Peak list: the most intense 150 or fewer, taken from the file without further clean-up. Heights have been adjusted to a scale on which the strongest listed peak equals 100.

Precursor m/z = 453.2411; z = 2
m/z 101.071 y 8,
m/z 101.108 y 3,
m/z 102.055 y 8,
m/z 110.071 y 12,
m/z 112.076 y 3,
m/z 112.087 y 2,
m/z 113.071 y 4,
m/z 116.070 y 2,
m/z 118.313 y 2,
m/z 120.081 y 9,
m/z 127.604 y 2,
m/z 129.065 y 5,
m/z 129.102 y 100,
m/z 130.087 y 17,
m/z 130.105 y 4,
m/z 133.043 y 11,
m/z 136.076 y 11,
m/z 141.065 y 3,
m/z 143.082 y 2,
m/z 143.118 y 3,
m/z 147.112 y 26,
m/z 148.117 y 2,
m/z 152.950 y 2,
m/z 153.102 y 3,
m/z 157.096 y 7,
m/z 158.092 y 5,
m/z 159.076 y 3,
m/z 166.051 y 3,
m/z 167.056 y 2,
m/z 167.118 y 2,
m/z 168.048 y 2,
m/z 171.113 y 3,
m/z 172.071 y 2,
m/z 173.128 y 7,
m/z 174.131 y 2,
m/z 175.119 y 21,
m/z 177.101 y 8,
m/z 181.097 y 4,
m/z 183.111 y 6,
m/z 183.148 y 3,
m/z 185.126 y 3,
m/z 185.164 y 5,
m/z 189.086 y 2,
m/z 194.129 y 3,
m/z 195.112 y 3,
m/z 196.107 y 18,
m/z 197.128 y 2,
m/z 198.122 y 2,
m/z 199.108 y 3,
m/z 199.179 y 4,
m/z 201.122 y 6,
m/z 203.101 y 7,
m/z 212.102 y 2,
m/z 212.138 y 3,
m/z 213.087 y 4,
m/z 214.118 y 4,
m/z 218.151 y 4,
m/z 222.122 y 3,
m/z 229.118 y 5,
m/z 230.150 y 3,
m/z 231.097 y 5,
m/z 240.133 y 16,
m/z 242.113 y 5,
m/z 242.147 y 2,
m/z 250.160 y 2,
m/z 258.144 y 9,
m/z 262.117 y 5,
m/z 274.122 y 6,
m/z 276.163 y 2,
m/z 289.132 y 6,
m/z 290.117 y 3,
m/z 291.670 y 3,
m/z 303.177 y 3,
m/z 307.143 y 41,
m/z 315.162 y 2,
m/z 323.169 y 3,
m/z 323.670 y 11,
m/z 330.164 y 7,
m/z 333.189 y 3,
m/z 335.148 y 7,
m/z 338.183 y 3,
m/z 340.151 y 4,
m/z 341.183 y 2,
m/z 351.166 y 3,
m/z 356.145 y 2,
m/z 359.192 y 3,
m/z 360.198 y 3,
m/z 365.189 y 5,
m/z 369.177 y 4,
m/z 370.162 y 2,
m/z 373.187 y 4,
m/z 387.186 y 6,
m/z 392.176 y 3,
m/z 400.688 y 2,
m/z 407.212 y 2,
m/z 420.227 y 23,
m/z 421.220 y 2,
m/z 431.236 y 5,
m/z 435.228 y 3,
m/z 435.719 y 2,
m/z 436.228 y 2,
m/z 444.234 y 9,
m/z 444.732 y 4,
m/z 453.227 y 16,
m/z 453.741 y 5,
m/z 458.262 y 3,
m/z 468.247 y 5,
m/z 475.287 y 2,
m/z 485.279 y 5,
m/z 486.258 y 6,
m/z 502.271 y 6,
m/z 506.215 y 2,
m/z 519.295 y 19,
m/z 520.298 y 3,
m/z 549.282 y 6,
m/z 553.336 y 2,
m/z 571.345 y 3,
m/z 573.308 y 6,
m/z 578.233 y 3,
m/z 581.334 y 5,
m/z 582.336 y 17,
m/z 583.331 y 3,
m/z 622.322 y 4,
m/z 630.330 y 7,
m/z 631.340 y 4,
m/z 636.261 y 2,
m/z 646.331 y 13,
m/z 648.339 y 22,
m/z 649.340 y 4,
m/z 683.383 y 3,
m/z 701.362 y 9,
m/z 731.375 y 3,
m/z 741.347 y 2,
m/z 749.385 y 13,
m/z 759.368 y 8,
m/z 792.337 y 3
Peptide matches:
  [Formyl]-KTEVLC[Carbamidomethyl]K - 85%
Modifications: formylation on the N-terminus and carbamidomethylation on C6 | Calculated monoisotopic mass: 904.4688 Da | Precursor mass error: -1.3 ppm | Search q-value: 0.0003 | Source protein: Carnitine O-palmitoyltransferase 2, mitochondrial (Cpt2, P52825) | Position in protein: 79-85 | Precursor neutral mass: 904.468 Da
Peak annotations: 147.11 -> y1, 307.14 -> y2, 420.23 -> y3, 519.30 -> y4, 648.34 -> y5, 749.39 -> y6, 157.10 -> b1, 258.14 -> b2, 387.19 -> b3, 486.26 -> b4, 759.37 -> b6, 130.09 -> y1-NH3, 289.13 -> y2-H2O, 290.12 -> y2-NH3, 502.27 -> y4-NH3, 630.33 -> y5-H2O, 731.38 -> y6-H2O, 240.13 -> b2-H2O, 369.18 -> b3-H2O, 370.16 -> b3-NH3, 468.25 -> b4-H2O, 129.10 -> a1, 230.15 -> a2, 359.19 -> a3, 458.26 -> a4, 444.23 -> p-H2O²⁺, 201.12 -> EV-CO internal, 203.10 -> TE-CO internal, 213.09 -> TE-H2O internal, 229.12 -> EV internal, 231.10 -> TE internal, 274.12 -> LC[Carbamidomethyl] internal, 330.16 -> TEV internal, 373.19 -> VLC[Carbamidomethyl] internal, 101.11 -> immonium K, 102.06 -> immonium E, 133.04 -> immonium C(cam), 130.11 -> a1 iso1, 148.12 -> y1 iso1, 444.73 -> p-H2O²⁺ iso1, 520.30 -> y4 iso1, 649.34 -> y5 iso1

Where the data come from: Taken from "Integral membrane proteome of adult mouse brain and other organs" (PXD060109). Species of origin: Mus musculus. Sample details: genotype: wild type; material: heart; extract: integral membrane fraction (carbonate-extracted); time: adult. Proteins were proteolysed with trypsin.